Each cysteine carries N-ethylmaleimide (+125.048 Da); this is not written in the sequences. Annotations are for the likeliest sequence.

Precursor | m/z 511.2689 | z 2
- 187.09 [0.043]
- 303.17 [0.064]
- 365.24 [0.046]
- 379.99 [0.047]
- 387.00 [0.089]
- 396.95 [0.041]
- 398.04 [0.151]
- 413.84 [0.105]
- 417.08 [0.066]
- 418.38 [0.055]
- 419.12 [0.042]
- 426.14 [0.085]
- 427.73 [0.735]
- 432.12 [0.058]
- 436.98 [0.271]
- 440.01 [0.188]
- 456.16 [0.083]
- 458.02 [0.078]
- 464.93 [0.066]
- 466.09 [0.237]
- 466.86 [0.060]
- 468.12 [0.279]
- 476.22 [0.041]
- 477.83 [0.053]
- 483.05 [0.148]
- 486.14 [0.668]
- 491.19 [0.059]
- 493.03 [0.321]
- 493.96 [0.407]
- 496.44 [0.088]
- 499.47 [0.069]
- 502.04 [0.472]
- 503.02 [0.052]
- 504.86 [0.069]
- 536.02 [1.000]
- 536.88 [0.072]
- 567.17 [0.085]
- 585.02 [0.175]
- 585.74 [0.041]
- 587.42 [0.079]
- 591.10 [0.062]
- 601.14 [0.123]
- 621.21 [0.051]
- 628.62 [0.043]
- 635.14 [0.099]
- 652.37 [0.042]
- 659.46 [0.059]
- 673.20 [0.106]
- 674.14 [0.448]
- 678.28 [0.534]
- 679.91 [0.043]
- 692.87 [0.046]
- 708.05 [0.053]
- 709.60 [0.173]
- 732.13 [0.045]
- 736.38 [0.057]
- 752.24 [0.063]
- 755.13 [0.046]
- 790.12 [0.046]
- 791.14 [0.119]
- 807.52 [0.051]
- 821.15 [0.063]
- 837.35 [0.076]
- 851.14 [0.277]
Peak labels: 436.98 = y3 +FDR | 536.02 = y4 +V | 635.14 = y5 +V | 851.14 = y7 +TD | 426.14 = y7++ | 483.05 = y8++ +I | 387.00 = b4 | 486.14 = b5 +V | 585.02 = b6 +V | 468.12 = b5-H2O | 567.17 = b6-H2O | 502.04 = parent-H2O++ | 536.88 = y4 iso1
Possible peptides:
#1 GITDVVFDR (confidence 0.98)
Mods: none | Precursor error: -0.7 ppm | Intensity explained: 39% | Backbone bonds with an ion: 5 of 8 | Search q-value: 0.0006

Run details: The enzyme used for digestion was trypsin. Instrument: Orbitrap Fusion Lumos (fragmentation by CID). Low-resolution MS/MS; allow 0.5 m/z on fragment masses.